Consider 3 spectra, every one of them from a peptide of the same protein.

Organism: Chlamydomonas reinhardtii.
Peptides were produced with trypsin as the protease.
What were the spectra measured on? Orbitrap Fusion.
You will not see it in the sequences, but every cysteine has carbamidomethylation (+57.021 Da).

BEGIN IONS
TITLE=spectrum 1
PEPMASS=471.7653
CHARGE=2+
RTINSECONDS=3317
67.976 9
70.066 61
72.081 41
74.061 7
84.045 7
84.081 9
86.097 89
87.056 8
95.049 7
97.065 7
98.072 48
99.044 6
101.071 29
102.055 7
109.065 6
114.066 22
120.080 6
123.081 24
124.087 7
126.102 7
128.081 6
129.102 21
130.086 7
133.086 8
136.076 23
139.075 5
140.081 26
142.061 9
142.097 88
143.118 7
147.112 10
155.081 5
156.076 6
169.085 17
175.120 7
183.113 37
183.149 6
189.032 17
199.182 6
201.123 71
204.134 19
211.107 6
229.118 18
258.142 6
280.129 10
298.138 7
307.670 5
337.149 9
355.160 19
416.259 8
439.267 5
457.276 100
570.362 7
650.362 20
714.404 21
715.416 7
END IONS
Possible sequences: {"EVSGLPGVGK": "confident, 99%"}
Peak labels: 70.066: imm. P | 72.081: imm. V | 84.045: imm. E-H2O | 84.081: imm. K-NH3 | 86.097: imm. L/I | 102.055: a1 | 129.102: y1-H2O | 130.086: y1-NH3 | 147.112: y1 | 155.081: int PG | 201.123: a2 | 204.134: y2 | 211.107: b2-H2O | 229.118: b2 | 258.142: int SGL | 298.138: b3-H2O | 355.160: b4-H2O | 457.276: y5 | 570.362: y6

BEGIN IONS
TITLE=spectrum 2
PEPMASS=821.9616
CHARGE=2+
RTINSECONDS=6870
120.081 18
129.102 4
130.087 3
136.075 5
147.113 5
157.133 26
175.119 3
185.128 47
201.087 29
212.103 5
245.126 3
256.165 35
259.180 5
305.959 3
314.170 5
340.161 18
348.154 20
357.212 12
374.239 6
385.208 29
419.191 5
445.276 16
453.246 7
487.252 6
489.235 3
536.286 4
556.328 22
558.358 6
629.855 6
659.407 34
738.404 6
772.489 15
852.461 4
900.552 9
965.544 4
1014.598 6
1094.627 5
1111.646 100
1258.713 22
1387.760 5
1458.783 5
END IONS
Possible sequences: {"ALAEFPNQITLANLK": "confident, 99%"}
Peak labels: 120.081: imm. F | 129.102: y1-H2O | 130.087: y1-NH3 | 147.113: y1 | 157.133: a2 | 185.128: b2 | 201.087: int AE | 212.103: int PN | 245.126: int FP | 256.165: b3 | 314.170: int LAE | 340.161: int PNQ | 348.154: int AEF | 357.212: y3-NH3 | 374.239: y3 | 385.208: b4 | 445.276: y4 | 453.246: int PNQI | 556.328: y10++ | 558.358: y5 | 629.855: y11++ | 659.407: y6 | 772.489: y7 | 900.552: y8 | 1014.598: y9 | 1094.627: y10-NH3 | 1111.646: y10 | 1258.713: y11 | 1387.760: y12 | 1458.783: y13

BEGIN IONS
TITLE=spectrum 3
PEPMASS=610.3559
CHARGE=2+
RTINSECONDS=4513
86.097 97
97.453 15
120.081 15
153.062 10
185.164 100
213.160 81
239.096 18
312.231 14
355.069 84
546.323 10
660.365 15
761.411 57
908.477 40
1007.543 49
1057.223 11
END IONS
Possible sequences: {"IVVFTNQGTIK": "confident, 99%"}
Peak labels: 86.097: imm. L/I | 120.081: imm. F | 185.164: a2 | 213.160: b2 | 312.231: b3 | 546.323: y5 | 660.365: y6 | 761.411: y7 | 908.477: y8 | 1007.543: y9

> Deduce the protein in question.
Crossover junction endonuclease MUS81-like HHH domain-containing protein (CHLRE_09g388726v5, A0A2K3DDZ0).

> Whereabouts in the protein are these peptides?
IVVFTNQGTIK (130-140), ALAEFPNQITLANLK (300-314), EVSGLPGVGK (315-324).

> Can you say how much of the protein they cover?
Residue count: 36 covered of 370 total (10%).